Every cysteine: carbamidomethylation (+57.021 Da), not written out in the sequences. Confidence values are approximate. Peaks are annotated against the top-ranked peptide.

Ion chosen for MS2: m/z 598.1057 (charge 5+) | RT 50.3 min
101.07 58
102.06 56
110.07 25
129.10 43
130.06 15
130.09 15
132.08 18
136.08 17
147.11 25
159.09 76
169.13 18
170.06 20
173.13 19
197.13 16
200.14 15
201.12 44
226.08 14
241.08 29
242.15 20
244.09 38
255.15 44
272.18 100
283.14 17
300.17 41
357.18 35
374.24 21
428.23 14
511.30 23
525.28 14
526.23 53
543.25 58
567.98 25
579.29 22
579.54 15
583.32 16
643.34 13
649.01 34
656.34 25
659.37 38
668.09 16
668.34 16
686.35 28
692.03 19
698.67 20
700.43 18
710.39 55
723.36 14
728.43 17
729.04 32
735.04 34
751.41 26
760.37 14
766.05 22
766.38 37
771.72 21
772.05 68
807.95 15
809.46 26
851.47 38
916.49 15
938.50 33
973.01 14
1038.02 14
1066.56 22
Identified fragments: 147.11 = y1 +K, 374.24 = y3 +NL, 511.30 = y4 +H, 710.39 = y6 +AQ, 809.46 = y7 +V, 938.50 = y8 +E, 1066.56 = y9 +Q, 583.32 = y10++ +V, 751.41 = y13++ +KAH, 807.95 = y14++ +L, 851.47 = y15++ +S, 567.98 = y15+++, 973.01 = y17++ +NE, 649.01 = y17+++, 692.03 = y18+++ +E, 735.04 = y19+++ +E, 300.17 = b2 +WL, 428.23 = b3 +Q, 543.25 = b4 +D, 656.34 = b5 +L, 129.10 = y1-H2O, 130.09 = y1-NH3, 525.28 = y9-NH3++, 643.34 = y11-NH3++, 526.23 = b4-NH3, 272.18 = a2, 173.13 = int. SL-CO, 201.12 = int. SL, 242.15 = int. LQ, 244.09 = int. QD, 357.18 = int. LQD, 101.07 = immonium Q, 102.06 = immonium E, 110.07 = immonium H, 159.09 = immonium W
Proposed peptide: WLQDLQEENESLKAHVQEVAQHNLK, 0.99
Modifications: none; Chemical formula: C130H204N38O43; Monoisotopic mass: 2985.4944 Da; Explained intensity: 64%; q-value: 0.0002; From protein: Kinectin (KTN1, Q86UP2); Observed mass: 2985.492 Da

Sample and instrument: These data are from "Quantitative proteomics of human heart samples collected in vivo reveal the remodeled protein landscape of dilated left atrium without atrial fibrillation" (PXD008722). The sample was prepared from Homo sapiens. Experimental condition: material: right atrium biopsy; clinical group: mitral valve regurgitation; fraction: 11. Proteins were cut into peptides with trypsin. Precursors were fragmented using HCD; instrument: Q Exactive.